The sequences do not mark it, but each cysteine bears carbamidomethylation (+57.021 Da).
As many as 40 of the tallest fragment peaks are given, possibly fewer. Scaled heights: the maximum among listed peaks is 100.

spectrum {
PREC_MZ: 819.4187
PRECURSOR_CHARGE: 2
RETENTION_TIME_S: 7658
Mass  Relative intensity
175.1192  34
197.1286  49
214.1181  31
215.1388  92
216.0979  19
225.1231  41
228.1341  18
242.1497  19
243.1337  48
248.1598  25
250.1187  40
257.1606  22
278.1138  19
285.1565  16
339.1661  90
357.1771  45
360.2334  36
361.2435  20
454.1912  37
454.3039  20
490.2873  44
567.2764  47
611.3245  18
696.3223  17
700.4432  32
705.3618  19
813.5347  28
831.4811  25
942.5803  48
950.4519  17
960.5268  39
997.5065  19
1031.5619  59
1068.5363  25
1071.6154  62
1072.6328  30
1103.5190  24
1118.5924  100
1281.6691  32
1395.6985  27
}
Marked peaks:
ion	m/z
y2	248.16
y3	361.24
y4	490.29
y7	831.48
y8	960.53
y9	1031.56
y10	1118.59
y12	1395.70
b2	243.13
b3	357.18
b2-H2O	225.12
b3-H2O	339.17
a2	215.14
int(LN)	228.13
int(NY-CO)	250.12
int(NY)	278.11
Rank 1: ELNYSAEELVEITK
Probability correct: 99%
Could also be: nothing close
Modifications: none | Formula: C72H116N16O27 | Calculated mass: 1636.8196 Da | Mass error: +2.0 ppm | Intensity explained: 51% | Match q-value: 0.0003 | Source protein: Probable branched-chain-amino-acid aminotransferase (ilvE, O67733) | Species: Aquifex aeolicus | Observed mass: 1636.823 Da | Residues the ladder does not order: E1-L2, E8-V10, T13-K14

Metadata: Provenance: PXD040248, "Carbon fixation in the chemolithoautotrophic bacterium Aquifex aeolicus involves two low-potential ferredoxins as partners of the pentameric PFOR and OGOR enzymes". The sample was sourced from Aquifex aeolicus. Conditions of this sample: strain: VF5; material: cells; medium: SME mineral medium with thiosulfate under H2/CO2; time: late exponential phase; extract: total protein extract (5% SDS), S-Trap digestion. Proteolysis: trypsin. The instrument in this experiment was Q Exactive; ions were fragmented by HCD.